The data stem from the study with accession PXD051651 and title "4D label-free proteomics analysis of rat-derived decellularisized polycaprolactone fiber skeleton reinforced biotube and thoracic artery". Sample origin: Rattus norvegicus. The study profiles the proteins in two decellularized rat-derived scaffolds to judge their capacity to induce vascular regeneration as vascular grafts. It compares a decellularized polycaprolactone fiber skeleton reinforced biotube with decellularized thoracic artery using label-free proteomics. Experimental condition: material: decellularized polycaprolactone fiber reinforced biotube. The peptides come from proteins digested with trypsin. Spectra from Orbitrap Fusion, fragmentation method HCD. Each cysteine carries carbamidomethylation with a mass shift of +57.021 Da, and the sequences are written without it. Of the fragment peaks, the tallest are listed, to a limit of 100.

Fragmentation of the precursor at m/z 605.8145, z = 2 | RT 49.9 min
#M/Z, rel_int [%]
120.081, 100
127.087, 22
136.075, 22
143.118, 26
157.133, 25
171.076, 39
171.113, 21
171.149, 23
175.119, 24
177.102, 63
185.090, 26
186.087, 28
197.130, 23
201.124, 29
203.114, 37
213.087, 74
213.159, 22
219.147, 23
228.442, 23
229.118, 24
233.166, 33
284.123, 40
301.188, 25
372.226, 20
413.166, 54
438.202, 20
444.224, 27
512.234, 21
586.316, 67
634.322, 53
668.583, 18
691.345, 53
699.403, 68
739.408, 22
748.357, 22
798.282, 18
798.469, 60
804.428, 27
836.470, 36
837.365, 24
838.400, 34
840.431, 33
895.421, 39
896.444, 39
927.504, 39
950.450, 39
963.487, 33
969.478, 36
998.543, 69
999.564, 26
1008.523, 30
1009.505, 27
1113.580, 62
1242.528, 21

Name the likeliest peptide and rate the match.
1) PDAEVIGVEGPK - 90%

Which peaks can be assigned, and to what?
b2 at 213.087, y10 at 998.543, y7 at 699.403, y6 at 586.316, y11 at 1113.580, y8 at 798.469, b4 at 413.166, b3 at 284.123, y9 at 927.504, a2 at 185.090, y3 at 301.188, b5 at 512.234

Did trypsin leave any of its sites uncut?
No missed cleavages.

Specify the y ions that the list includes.
y3, y6, y7, y8, y9, y10 and y11.